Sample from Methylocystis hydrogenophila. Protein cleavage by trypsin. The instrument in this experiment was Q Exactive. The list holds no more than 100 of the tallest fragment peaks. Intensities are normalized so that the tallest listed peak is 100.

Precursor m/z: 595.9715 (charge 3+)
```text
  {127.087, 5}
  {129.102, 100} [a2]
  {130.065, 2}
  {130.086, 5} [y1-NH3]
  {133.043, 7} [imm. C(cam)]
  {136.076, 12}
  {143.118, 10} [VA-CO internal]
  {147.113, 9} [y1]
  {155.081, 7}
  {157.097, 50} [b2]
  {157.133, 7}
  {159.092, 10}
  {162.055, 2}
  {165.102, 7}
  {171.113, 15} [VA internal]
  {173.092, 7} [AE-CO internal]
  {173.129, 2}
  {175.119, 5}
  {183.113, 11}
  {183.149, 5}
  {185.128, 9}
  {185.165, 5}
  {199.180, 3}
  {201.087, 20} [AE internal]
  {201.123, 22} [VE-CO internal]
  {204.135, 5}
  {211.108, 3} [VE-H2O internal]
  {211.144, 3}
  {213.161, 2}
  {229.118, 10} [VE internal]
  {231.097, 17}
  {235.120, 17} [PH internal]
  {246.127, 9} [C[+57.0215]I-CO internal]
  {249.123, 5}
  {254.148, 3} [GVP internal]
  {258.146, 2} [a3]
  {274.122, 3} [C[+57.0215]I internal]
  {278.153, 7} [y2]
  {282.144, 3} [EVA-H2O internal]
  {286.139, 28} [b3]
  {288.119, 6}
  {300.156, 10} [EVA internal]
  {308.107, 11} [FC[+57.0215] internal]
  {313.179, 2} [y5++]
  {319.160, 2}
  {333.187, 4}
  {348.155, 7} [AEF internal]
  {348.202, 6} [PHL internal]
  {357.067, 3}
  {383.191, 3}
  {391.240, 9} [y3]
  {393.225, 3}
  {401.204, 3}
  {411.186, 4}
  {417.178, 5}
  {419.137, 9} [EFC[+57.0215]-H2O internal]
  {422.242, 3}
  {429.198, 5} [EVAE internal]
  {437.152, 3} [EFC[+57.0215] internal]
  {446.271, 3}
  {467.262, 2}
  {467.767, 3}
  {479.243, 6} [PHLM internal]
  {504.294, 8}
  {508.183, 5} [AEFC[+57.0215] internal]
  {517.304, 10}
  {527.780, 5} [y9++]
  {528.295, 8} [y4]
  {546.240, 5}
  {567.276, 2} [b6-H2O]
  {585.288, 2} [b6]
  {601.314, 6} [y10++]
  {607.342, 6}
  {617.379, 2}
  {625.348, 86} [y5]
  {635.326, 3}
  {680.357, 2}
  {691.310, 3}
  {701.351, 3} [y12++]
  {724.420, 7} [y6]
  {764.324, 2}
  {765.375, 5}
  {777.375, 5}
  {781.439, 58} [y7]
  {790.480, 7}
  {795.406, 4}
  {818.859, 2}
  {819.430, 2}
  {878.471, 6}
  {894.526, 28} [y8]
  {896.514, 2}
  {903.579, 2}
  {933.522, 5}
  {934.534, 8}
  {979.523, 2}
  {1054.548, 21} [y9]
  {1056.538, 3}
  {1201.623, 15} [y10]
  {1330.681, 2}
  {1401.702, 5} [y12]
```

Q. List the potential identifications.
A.
#1 GVEVAEFC[+57.0215]IGVPHLMK	almost certain

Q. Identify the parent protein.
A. methylmalonate-semialdehyde dehydrogenase (CoA acylating) (F7D13_12890, A0ABX6EJC6, Methylocystis rosea), residues 105 to 120; the same sequence is also encoded elsewhere (other genes: 1).

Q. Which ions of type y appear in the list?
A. y1, y2, y3, y4, y5, y6, y7, y8, y9, y10 and y12.

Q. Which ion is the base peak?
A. The annotation at m/z 129.102 is a2, which stands for the first 2 residues (GV), charge 1+, minus CO.

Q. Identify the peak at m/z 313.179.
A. Identity of m/z 313.179: y5++ - the last 5 residues (PHLMK), charge 2+.